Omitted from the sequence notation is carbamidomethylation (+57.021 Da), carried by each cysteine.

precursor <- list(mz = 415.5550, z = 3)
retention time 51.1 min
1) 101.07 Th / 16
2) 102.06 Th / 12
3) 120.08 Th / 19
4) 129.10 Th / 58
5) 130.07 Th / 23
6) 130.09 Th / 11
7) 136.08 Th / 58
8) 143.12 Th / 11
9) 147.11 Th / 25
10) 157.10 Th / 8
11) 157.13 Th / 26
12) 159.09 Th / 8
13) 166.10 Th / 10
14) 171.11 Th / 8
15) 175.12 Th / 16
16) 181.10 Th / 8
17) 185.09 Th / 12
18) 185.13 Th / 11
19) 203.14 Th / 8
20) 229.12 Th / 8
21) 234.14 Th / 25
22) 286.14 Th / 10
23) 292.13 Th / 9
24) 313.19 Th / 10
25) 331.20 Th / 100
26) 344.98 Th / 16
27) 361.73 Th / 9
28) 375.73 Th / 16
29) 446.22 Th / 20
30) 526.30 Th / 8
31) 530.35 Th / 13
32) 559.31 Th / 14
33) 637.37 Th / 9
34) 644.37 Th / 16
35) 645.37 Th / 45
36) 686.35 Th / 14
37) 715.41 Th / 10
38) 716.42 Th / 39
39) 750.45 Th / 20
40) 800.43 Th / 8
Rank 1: LKEWEIDPSK
How sure: firm
Could also be: n/a
PTMs: none | Molecular formula: C57H89N13O18 | Explained intensity: 41% | Backbone bonds with an ion: 5 of 9 | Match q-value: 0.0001 | Protein: non-specific serine/threonine protein kinase (AXG93_3444s1000, A0A176VZE2) | Organism: Marchantia polymorpha | Precursor neutral mass: 1243.643 Da
What each peak is:
102.06 → Imm-E
129.10 → y1-H2O
130.09 → y1-NH3
147.11 → y1
157.10 → y3-H2O(2+)
159.09 → Imm-W
166.10 → y3(2+)
234.14 → y2
313.19 → y3-H2O
331.20 → y3
446.22 → y4
559.31 → y5
686.35 → b5

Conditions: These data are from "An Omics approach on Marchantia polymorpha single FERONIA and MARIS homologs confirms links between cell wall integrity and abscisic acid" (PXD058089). The biological source of the sample is Marchantia polymorpha. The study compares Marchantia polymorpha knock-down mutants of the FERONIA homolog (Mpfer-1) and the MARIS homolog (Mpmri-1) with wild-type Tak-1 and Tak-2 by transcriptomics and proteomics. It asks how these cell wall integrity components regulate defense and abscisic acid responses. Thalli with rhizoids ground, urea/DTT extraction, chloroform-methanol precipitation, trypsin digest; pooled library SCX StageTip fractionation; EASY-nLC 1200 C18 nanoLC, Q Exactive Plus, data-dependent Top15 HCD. Recorded for this sample: run type: fraction series; material: thallus with rhizoids; pooled conditions: Tak-1, Tak-2, Mpfer-1, Mpmri-1; extract: strong cation exchange fractionation; fraction: SCX fraction 8. enzyme=trypsin. MS2 spectra: HCD, acquired on Q Exactive Plus.